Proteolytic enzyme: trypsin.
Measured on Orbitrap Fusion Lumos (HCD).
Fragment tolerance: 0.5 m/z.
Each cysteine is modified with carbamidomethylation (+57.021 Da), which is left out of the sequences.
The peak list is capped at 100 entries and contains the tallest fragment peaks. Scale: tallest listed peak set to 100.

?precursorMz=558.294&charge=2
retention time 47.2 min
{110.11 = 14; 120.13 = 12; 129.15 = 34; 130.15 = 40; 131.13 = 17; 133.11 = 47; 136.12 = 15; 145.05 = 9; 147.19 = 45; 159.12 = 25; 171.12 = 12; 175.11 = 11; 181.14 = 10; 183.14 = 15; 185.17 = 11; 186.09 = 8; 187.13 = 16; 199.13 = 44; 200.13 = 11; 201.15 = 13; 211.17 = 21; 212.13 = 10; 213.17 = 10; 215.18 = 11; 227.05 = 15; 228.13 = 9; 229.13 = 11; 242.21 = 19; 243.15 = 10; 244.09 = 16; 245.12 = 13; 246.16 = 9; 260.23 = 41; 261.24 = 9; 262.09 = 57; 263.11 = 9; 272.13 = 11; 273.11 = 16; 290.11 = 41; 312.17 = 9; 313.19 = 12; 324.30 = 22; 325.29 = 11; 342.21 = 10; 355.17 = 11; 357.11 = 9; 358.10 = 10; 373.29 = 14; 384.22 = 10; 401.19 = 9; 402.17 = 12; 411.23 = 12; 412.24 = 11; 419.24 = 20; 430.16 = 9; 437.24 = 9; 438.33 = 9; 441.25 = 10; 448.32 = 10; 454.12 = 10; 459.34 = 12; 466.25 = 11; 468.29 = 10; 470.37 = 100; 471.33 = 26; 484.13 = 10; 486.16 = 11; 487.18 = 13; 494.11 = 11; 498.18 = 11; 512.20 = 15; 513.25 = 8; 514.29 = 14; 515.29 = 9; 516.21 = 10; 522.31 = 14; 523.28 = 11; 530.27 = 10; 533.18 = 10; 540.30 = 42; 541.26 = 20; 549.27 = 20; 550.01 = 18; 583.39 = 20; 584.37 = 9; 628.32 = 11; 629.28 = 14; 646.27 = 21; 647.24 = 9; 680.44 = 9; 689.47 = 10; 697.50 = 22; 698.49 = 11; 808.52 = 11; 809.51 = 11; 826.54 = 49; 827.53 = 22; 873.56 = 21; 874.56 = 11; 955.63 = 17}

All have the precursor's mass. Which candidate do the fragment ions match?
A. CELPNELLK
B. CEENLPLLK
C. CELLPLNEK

B.

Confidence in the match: very high
Peak assignments: 129.15 -> y1-H2O; 130.15 -> y1-NH3; 133.11 -> a1; 147.19 -> y1; 242.21 -> y2-H2O; 260.23 -> y2; 262.09 -> a2; 272.13 -> b2-H2O; 290.11 -> b2; 373.29 -> y3; 401.19 -> b3-H2O; 419.24 -> b3; 470.37 -> y4; 471.33 -> y4 M+1; 516.21 -> b4-NH3; 533.18 -> b4; 549.27 -> precursor-H2O++; 583.39 -> y5; 584.37 -> y5 M+1; 628.32 -> b5-H2O; 629.28 -> b5-NH3; 646.27 -> b5; 647.24 -> b5 M+1; 680.44 -> y6-NH3; 697.50 -> y6; 698.49 -> y6 M+1; 808.52 -> y7-H2O; 826.54 -> y7; 827.53 -> y7 M+1; 955.63 -> y8